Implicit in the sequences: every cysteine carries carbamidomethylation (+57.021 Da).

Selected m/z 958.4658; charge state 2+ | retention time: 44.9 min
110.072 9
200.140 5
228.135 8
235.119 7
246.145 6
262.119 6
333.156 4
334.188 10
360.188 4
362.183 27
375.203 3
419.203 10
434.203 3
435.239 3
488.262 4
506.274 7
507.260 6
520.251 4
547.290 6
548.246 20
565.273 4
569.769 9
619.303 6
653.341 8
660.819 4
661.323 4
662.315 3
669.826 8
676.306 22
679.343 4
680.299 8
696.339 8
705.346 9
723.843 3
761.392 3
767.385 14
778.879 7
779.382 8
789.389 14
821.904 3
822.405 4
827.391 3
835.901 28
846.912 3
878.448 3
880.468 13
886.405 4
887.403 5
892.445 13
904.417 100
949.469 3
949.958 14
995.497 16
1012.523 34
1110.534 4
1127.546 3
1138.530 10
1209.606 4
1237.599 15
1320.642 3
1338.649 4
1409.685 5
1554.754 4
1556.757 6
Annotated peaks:
ion	m/z
y2	246.145
y3	360.188
y4	507.260
y6	679.343
y9	1012.523
y10	1127.546
y14	1554.754
b3	362.183
b4	419.203
b5	548.246
b6	676.306
b7	789.389
b8	904.417
b10	1138.530
b10(2+)	569.769
b11	1237.599
b11(2+)	619.303
b12	1338.649
b12(2+)	669.826
b13	1409.685
b13(2+)	705.346
b14	1556.757
b14(2+)	778.879
b15(2+)	835.901
b16(2+)	892.445
y2-H2O	228.135
y6-NH3	662.315
y9-NH3	995.497
b8-H2O	886.405
b12-H2O	1320.642
b12-H2O(2+)	660.819
b13-H2O(2+)	696.339
b15-NH3(2+)	827.391
a3	334.188
a5	520.251
a7	761.392
a10	1110.534
a11	1209.606
precursor-H2O(2+)	949.469
precursor-NH3(2+)	949.958
int PH	235.119
int FN	262.119
int AFN	333.156
int FNL	375.203
int TAFN	434.203
int PHVTA	506.274
int PHVTAF	653.341
Imm-H	110.072
b12-H2O(2+) isotope	661.323
b14(2+) isotope	779.382
Hits:
1. [Gln->pyro-Glu]-QIHGEQLDPHVTAFNLN: 99%
Formula: C85H126N24O27 | Explained intensity: 87% | Bonds covered: 13 of 16 | Protein: Oncostatin-M-specific receptor subunit beta (OSMR, Q99650) | Position in protein: 185-201 | Protein's organism: Homo sapiens

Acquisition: This one is from Homo sapiens. Which fragmentation method? HCD.